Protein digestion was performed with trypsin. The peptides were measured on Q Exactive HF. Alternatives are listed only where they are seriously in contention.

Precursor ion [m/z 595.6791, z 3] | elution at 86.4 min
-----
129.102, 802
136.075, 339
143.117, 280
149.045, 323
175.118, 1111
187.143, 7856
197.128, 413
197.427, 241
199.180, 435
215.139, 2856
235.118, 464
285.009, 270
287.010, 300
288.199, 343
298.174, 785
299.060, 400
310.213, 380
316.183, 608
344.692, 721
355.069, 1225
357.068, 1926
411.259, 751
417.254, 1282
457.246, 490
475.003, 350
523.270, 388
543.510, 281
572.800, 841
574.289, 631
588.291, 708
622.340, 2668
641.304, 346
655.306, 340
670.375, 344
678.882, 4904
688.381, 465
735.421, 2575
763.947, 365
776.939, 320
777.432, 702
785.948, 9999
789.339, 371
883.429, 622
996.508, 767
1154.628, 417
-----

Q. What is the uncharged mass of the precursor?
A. 1784.015 Da, calculated as (m/z − 1.00728) × 3.

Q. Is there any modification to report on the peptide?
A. Negative.

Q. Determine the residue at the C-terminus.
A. That is arginine (R).

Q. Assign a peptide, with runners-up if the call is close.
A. TLTLIVVELDRDKNR (0.99)

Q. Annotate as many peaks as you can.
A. 175.118 y1 | 187.143 a2 | 197.128 b2-H2O | 215.139 b2 | 298.174 b3-H2O | 316.183 b3 | 344.692 y5^2 | 411.259 b4-H2O | 417.254 y3 | 523.270 y8^2 | 572.800 y9^2 | 622.340 y10^2 | 670.375 y5-H2O | 678.882 y11^2 | 688.381 y5 | 735.421 y12^2 | 776.939 y13-H2O^2 | 777.432 y13-NH3^2 | 785.948 y13^2